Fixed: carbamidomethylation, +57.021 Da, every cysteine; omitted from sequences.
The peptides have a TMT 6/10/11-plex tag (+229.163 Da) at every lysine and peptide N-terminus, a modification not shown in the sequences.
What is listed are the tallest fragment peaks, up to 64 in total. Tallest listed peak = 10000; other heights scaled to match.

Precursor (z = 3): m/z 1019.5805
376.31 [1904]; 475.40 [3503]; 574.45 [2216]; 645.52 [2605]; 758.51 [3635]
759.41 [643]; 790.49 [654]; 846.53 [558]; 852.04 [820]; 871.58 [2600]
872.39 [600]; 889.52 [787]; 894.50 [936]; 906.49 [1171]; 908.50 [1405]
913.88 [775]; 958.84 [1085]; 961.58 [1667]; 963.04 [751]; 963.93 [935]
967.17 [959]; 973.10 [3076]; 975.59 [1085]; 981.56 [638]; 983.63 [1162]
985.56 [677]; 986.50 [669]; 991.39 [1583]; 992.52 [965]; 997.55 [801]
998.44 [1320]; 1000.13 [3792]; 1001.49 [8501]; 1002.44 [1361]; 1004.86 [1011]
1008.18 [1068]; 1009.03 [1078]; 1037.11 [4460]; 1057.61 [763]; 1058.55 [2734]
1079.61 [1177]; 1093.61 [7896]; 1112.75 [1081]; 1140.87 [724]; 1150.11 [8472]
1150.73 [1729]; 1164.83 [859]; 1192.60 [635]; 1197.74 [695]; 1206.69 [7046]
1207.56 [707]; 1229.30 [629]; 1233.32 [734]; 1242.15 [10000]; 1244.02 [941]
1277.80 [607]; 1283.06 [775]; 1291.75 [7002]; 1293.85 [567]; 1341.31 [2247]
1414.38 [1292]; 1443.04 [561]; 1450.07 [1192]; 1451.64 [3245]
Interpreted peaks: 376.31 -> y1 +K, 475.40 -> y2 +V, 574.45 -> y3 +V, 645.52 -> y4 +A, 758.51 -> y5 +L, 871.58 -> y6 +L, 1112.75 -> y8 +QL, 1000.13 -> y16++, 1057.61 -> y17++ +D, 1164.83 -> y19++ +TI, 1229.30 -> y20++ +E, 1293.85 -> y21++ +E, 1058.55 -> b7, 852.04 -> b13++, 908.50 -> b14++ +L, 973.10 -> b15++ +E, 1037.11 -> b16++ +Q, 1093.61 -> b17++ +L, 1150.11 -> b18++ +L, 1206.69 -> b19++ +L, 1242.15 -> b20++ +A, 1291.75 -> b21++ +V, 963.93 -> b15-H2O++, 1233.32 -> b20-H2O++, 1341.31 -> b22++ or y22-H2O++, 759.41 -> y5 M+1, 872.39 -> y6 M+1
Sequence: QIEETIDRETSGNLEQLLLAVVK (99%)
Modifications: only the fixed ones
Formula: C128[13C]8H232N32[15N]2O44
Share of listed intensity explained: 64%
Cleavages seen: 15 of 22
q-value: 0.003
Organism: Mus musculus
Neutral mass: 3055.720 Da
Cleavage: one end was not made by the enzyme

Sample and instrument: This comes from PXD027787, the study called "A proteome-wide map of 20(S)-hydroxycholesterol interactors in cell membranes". The sample was obtained from Mus musculus. Biotinylated probe pulldowns from NIH3T3 cell lysates; on-bead reduction, alkylation and trypsin digestion; C18 stage-tip desalting; TMT6/TMT10 labelling or label-free; Orbitrap Eclipse with real-time search and Q Exactive HF. Conditions of this sample: strain: NIH3T3; material: cell lysate; extract: biotinylated 20(S)-hydroxycholesterol probe pulldown; method: TMT6plex labelling, real-time search. The proteins were cleaved with trypsin. Fragmentation method: CID. Low-resolution MS/MS; allow 0.5 m/z on fragment masses.